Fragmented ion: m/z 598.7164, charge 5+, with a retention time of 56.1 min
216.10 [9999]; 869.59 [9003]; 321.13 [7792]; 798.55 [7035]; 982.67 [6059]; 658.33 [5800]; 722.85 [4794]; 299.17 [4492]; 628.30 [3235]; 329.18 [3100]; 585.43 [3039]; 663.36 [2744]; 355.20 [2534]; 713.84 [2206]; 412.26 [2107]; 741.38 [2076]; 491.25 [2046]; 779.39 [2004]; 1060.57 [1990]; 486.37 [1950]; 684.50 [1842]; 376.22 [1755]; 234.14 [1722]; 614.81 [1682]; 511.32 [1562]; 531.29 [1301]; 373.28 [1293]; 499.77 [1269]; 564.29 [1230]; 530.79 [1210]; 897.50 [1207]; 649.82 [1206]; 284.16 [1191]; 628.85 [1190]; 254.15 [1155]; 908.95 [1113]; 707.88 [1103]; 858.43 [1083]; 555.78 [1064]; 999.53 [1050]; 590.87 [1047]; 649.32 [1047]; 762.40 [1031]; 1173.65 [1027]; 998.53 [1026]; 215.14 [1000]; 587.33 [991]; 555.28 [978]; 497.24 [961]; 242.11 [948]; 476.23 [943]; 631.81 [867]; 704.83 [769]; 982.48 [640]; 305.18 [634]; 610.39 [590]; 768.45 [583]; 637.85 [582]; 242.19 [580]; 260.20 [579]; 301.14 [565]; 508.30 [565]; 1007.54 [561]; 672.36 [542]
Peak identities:
215.14 IT internal
234.14 y2
242.19 KL internal
299.17 b2
305.18 y3
376.22 y4
412.26 b3
491.25 y5
499.77 y9²⁺
511.32 b4
530.79 b8²⁺
531.29 b8²⁺ isotope
555.28 y10-H2O²⁺
555.78 y10-NH3²⁺
564.29 y10²⁺
587.33 b9²⁺
614.81 y11²⁺
628.30 y6
628.85 b10-H2O²⁺
637.85 b10²⁺
649.32 y12-H2O²⁺
649.82 y12-NH3²⁺
658.33 y12²⁺
672.36 b11-H2O²⁺
707.88 b12-H2O²⁺
713.84 y13-H2O²⁺
722.85 y13²⁺
741.38 y7
768.45 b6
779.39 y14²⁺
858.43 y16²⁺
897.50 b7
908.95 y17²⁺
998.53 y9
999.53 y9 isotope
1060.57 b8
1173.65 b9
Matches: {"[+57.0215]-LQLVKEEYITSALESTEEKLHDAASK": 0.70}
Observed mass: 2988.546 Da

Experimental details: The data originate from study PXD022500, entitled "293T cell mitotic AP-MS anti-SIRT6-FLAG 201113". The sample comes from Homo sapiens. The study asks how SIRT6 and the anaphase-promoting complex (APC/C) regulate each other during mitosis. HEK293T cells stably expressing FLAG-tagged SIRT6 or an empty vector were arrested in mitosis with paclitaxel, and anti-FLAG immunoprecipitates were analysed by affinity purification mass spectrometry to find SIRT6 interaction partners. Recorded for this sample: strain: HEK293T; material: cells; treatment: paclitaxel (mitotic arrest); time: mitosis; medium: DMEM with 10% fetal bovine serum; extract: anti-FLAG immunoprecipitation, in-gel digest. Protease used: trypsin. Tandem mass spectra were obtained on Q Exactive HF by means of HCD fragmentation.